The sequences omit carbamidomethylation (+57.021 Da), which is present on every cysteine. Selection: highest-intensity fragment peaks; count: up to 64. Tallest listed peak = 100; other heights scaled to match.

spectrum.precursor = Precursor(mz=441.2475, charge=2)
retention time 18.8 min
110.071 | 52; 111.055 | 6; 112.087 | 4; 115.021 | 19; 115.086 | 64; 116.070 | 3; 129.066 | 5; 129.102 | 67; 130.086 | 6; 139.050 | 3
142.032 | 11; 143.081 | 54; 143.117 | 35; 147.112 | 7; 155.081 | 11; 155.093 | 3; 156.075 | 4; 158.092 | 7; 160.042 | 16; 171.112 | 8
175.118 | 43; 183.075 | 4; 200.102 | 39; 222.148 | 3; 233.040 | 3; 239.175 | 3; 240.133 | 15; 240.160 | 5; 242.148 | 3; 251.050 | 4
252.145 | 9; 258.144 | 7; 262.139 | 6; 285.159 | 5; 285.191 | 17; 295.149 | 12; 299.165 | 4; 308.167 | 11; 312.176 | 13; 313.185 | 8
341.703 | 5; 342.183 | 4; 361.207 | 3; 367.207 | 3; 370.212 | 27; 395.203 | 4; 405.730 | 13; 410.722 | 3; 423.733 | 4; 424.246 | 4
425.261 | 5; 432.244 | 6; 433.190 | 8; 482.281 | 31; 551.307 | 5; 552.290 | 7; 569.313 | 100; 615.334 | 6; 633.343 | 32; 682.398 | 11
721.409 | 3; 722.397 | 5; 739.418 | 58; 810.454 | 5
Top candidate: AAGLSGLHR
Posterior probability: 99%
Competing matches: none in contention
Elemental formula: C37H64N14O11 | Monoisotopic mass: 880.4879 Da | Matched intensity: 71% | Taxon: Homo sapiens | Observed mass: 880.480 Da | Cleavage: one end was not made by the enzyme | Order not shown by the fragments: none
Fragment annotation: y1 (175.118), y2 (312.176), y3 (425.261), y4 (482.281), y5 (569.313), y5++ (285.159), y6 (682.398), y6++ (341.703), y7 (739.418), y7++ (370.212), y8 (810.454), y8++ (405.730), b2 (143.081), b3 (200.102), b4 (313.185), y1-NH3 (158.092), y2-NH3 (295.149), y5-H2O (551.307), y5-NH3 (552.290), y7-H2O (721.409), y7-NH3 (722.397), y7-H2O++ (361.207), a2 (115.086), a4 (285.191), prec-H2O++ (432.244), int(AG) (129.066), int(GL-CO) (143.117), int(GL) (171.112), int(GLS-H2O) (240.133), int(AGL) (242.148), int(GLS) (258.144), int(SGLH) (395.203), imm H (110.071), imm R-NH3 (112.087)

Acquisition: The sample was taken from Homo sapiens. Conditions of this sample: strain: Expi293F; material: purified recombinant PBAF complex bound to acetylated nucleosome; treatment: DSS cross-linking with ADP-BeF3. Protease: trypsin. The instrument was Q Exactive, and the fragmentation method was HCD.